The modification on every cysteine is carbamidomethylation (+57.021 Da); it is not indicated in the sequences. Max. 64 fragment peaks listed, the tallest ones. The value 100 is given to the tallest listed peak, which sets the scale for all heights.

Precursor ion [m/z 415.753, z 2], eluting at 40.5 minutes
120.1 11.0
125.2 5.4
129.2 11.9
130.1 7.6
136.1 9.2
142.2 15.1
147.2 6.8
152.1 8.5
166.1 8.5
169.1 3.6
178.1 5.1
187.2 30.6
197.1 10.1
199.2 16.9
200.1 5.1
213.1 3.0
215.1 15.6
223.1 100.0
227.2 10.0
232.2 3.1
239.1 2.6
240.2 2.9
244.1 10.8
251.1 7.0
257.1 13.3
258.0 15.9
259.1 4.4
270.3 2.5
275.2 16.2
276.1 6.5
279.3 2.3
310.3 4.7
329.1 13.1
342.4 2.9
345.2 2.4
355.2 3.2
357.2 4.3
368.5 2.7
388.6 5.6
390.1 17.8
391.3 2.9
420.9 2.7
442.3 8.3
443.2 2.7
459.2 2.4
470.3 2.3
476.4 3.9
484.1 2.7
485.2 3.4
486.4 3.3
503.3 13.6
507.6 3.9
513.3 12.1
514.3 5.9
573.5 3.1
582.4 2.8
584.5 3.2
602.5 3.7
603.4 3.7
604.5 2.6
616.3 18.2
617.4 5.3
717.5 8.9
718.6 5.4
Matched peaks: 147.2 = y1 +K, 275.2 = y2 +Q, 390.1 = y3 +D, 503.3 = y4 +L, 616.3 = y5 +L, 717.5 = y6 +T, 215.1 = b2 +LT, 257.1 = y2-H2O, 485.2 = y4-H2O, 197.1 = b2-H2O, 310.3 = b3-H2O, 187.2 = a2, 391.3 = y3 isotope, 617.4 = y5 isotope, 718.6 = y6 isotope
Peptide candidates:
1. LTLLDQK (secure, 99%)
Modified residues: none | Elemental formula: C37H67N9O12 | Share of listed intensity explained: 31% | Bond coverage: 6 of 6 | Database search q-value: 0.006 | Protein: Cobaltochelatase subunit CobS (cobS, A0A1S1NV46) | Order not shown by the fragments: none

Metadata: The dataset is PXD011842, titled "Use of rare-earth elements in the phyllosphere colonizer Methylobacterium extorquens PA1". The sample analysed here came from Methylorubrum extorquens PA1. Sample details: strain: PA1; material: bacterial cells. Digestion of the proteins employed trypsin. Setup: Orbitrap Fusion, HCD. Fragments were measured at unit resolution, so match them within 0.5 m/z.